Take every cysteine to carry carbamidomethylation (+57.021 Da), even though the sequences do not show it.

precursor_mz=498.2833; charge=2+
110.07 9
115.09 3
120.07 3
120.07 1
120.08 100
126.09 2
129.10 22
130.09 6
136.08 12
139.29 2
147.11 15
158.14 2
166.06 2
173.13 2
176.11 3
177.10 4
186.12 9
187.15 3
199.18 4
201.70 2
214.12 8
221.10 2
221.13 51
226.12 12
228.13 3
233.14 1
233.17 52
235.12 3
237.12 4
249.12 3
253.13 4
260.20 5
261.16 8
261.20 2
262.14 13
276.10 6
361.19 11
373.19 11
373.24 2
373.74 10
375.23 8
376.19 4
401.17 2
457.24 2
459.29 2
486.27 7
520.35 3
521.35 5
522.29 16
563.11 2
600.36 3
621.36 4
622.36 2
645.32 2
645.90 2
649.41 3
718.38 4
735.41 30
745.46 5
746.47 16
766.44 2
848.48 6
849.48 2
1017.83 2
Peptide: FINVFLDK
Confidence: very high, 99%
Modifications: none
Elemental formula: C49H74N10O12
Cleavages seen: 7 of 7
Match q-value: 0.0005
Neutral mass: 994.552 Da
Residues whose order the peaks leave open: none
What each peak is: 120.08 immonium F, 129.10 y(1)-H2O, 130.09 y(1)-NH3, 147.11 y(1), 186.12 internal NV-CO, 214.12 internal NV, 228.13 internal IN, 233.17 a(2), 261.16 b(2), 262.14 y(2), 361.19 internal NVF, 375.23 y(3), 376.19 internal FLD, 457.24 b(4)-NH3, 522.29 y(4), 621.36 y(5), 718.38 y(6)-NH3, 735.41 y(6), 848.48 y(7)

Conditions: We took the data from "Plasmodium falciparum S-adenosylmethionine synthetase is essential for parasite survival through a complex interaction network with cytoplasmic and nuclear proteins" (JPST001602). Sample details: organism: Plasmodium falciparum; strain: NF54; extract: streptavidin pull-down of biotinylated proteins; method: nanoLC-MS/MS Orbitrap Exploris 480 DDA positive mode. Cleavage enzyme: trypsin. Fragmentation type: HCD.